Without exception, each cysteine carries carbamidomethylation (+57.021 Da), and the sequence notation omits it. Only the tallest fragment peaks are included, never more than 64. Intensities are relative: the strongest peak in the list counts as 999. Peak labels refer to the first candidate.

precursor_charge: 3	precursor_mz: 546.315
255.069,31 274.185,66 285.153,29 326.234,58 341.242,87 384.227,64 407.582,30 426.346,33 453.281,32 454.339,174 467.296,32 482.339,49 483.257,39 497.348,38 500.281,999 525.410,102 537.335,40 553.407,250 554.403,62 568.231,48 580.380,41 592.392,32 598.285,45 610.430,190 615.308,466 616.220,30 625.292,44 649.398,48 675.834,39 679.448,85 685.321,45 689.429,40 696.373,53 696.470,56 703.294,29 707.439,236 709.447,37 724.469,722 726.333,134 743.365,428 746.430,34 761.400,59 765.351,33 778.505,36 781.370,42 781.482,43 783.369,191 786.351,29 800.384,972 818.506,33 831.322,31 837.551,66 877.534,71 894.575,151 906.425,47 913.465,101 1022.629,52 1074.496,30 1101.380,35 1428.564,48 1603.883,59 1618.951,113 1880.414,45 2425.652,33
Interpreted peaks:
y(2) +VR 274.185
y(4) +PE 500.281
y(5) +D 615.308
y(6) +Q 743.365
y(7) +G 800.384
y(8) +L 913.465
b(4) 454.339
b(5) +V 553.407
b(6) +G 610.430
b(7) +N 724.469
b(8) +L 837.551
b(9) +G 894.575
b(10) +Q 1022.629
y(4)-NH3 483.257
y(5)-NH3 598.285
y(6)-NH3 726.333
y(7)-NH3 783.369
y(13)-H2O 2+ 696.373
b(7)-NH3 707.439
b(9)-NH3 877.534
a(5) 525.410
a(7) 696.470
int(GNL) 285.153
Hits:
* KVILVGNLGQDPEVR, 99%
Modified residues: none
Formula: C72H125N21O22
Share of listed intensity explained: 75%
Bond coverage: 9 of 14
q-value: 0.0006
Precursor neutral mass: 1635.923 Da

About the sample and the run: Proteins were subjected to digestion with trypsin. Spectra were acquired on timsTOF Pro.